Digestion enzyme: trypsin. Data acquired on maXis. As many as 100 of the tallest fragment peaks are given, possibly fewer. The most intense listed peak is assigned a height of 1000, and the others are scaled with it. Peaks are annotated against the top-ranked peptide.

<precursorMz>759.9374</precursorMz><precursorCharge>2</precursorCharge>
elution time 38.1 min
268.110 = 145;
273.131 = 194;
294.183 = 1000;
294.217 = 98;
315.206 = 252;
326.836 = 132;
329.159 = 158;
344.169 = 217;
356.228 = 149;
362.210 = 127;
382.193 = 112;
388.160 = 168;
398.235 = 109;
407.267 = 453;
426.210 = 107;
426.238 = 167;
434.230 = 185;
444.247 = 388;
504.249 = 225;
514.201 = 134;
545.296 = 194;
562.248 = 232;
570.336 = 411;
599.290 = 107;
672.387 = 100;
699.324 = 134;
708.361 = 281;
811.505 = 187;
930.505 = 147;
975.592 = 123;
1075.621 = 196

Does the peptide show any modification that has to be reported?
No, none to report.

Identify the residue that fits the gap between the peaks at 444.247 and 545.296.
The residue mass of threonine (T) is 101.048, which matches the gap of 101.049.

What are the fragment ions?
294.183 is y2, 315.206 is b3, 407.267 is y3, 426.238 is b4-H2O, 444.247 is b4, 545.296 is b5, 570.336 is y4, 708.361 is b6, 811.505 is y6, 1075.621 is y8

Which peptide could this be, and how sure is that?
#1 KSVETYKIYIFK (confidence 0.99)

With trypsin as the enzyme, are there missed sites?
missed=2; after K1 and K7.

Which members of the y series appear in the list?
y2, y3, y4, y6 and y8.

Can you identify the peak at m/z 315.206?
m/z 315.206 is identified as b3, representing the first 3 residues (KSV), charge 1+.